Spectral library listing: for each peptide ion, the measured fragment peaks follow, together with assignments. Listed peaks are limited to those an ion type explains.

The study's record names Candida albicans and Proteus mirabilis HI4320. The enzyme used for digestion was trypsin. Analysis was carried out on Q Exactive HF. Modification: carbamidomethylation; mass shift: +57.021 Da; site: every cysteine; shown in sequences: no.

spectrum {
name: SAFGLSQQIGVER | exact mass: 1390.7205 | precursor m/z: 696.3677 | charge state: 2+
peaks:
120.0811(999) = Imm-F|131.0815(219) = a(2)|143.1180(96) = int GL-CO|159.0769(119) = b(2)|171.1133(92) = int GL|
175.1191(323) = y(1)|198.0880(34) = int SQ-H2O|205.0967(147) = int FG|216.0987(98) = int SQ|240.1342(60) = int GLS-H2O|
258.1458(61) = int GLS|276.1352(37) = int AFG|288.1357(51) = b(3)-H2O|304.1634(77) = y(2)|306.1475(60) = b(3)|
311.1727(30) = int LSQ-H2O|329.1837(42) = int LSQ|344.1564(83) = int SQQ|363.1675(125) = b(4)|403.2301(45) = y(3)|
443.2274(41) = y(4)-NH3|460.2513(413) = y(4)|573.3375(203) = y(5)|684.3734(57) = y(6)-NH3|701.3966(174) = y(6)|
812.4316(59) = y(7)-NH3|829.4570(145) = y(7)|916.4863(609) = y(8)|1029.5619(90) = y(9)|1086.5864(277) = y(10)|
1233.6525(63) = y(11)
}
Certainty: high, 99%

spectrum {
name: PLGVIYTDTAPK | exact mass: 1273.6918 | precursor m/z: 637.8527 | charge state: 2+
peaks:
129.1024(409) = y(1)-H2O|130.0866(125) = y(1)-NH3|136.0757(191) = Imm-Y|141.1021(79) = int AP-CO|143.1178(102) = int LG-CO|
147.1128(212) = y(1)|169.0971(108) = int AP|171.1127(77) = int LG|183.1492(999) = a(2)|211.1442(404) = b(2)|
226.1544(91) = y(2)-H2O|244.1655(562) = y(2)|249.1605(43) = int IY-CO|265.1181(42) = int YT|268.1654(637) = b(3)|
270.1808(133) = int LGV|277.1542(36) = int IY|315.2027(95) = y(3)|339.2383(282) = a(4)|367.2347(180) = b(4)|
389.1660(39) = int TDTA|416.2498(169) = y(4)|531.2794(46) = y(5)|632.3210(85) = y(6)|795.3906(157) = y(7)|
908.4706(134) = y(8)|1064.5526(100) = y(10)
}
Certainty: high, 99%

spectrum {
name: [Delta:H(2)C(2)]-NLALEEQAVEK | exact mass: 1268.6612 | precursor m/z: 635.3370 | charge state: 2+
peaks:
129.1023(280) = y(1)-H2O|130.0863(116) = y(1)-NH3|141.0666(78) = b(1)|147.1133(261) = y(1)|157.1326(60) = int LA-CO|
185.1294(98) = int LA|200.1038(61) = int QA|215.1401(65) = int LE-CO|226.1546(999) = a(2)|240.0980(85) = int EQ-H2O|
243.1344(56) = int LE|254.1495(771) = b(2)|258.1104(83) = int EQ|258.1449(158) = y(2)-H2O|259.0934(56) = int EE|
276.1548(95) = y(2)|311.1359(67) = int EQA-H2O|325.1869(206) = b(3)|329.1453(89) = int EQA|375.2240(134) = y(3)|
446.2592(128) = y(4)|458.1858(70) = int EEQA|703.3720(78) = y(6)|832.4038(128) = y(7)|945.4813(117) = y(8)|
1016.5142(105) = y(9)
}
Certainty: fairly high, 85%

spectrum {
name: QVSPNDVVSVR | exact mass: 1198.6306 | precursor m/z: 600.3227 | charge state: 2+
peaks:
158.0925(117) = y(1)-NH3|175.1194(722) = y(1)|200.1393(999) = a(2)|210.1244(304) = b(2)-H2O|211.1080(184) = b(2)-NH3|
228.1347(300) = b(2)|297.1567(344) = b(3)-H2O|298.1393(97) = b(3)-NH3|327.1306(423) = int PND|344.1930(90) = y(3)-NH3|
361.2205(342) = y(3)|414.1627(182) = int SPND|426.1978(193) = int PNDV|460.2869(512) = y(4)|559.3566(686) = y(5)|
674.3859(395) = y(6)|771.3957(102) = y(7)-NH3|788.4277(459) = y(7)|868.4610(92) = y(8)-NH3|885.4802(811) = y(8)|
972.5122(942) = y(9)
}
Certainty: high, 99%